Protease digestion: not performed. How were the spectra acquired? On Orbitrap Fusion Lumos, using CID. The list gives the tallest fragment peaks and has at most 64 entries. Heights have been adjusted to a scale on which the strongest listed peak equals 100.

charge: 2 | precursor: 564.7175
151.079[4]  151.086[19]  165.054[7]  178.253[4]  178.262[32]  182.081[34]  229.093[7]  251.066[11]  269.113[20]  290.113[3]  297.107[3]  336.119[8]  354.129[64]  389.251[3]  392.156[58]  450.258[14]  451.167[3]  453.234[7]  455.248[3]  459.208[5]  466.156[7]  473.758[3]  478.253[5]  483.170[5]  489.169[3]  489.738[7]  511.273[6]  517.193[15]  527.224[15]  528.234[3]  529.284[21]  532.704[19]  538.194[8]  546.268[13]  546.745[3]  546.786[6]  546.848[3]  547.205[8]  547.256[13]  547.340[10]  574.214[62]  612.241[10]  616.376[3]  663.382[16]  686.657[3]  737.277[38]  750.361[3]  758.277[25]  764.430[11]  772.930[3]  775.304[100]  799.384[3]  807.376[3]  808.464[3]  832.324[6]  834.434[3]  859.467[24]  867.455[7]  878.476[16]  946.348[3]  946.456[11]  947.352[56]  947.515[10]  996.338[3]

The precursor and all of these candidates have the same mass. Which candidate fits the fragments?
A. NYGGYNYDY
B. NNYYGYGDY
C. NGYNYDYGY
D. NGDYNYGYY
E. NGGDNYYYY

Answer: B, NNYYGYGDY. Count the b and y ions that match: 7 for A, 12 for B, 4 for C, 2 for D and 3 for E.

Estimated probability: 99%
Annotation: y1 at 182.08; b2 at 229.09; y2 at 297.11; y3-H2O at 336.12; y3 at 354.13; b3 at 392.16; y4 at 517.19; b4-NH3 at 538.19; y5 at 574.21; b5 at 612.24; y6 at 737.28; b6-NH3 at 758.28; b6 at 775.30; b7 at 832.32; b8 at 947.35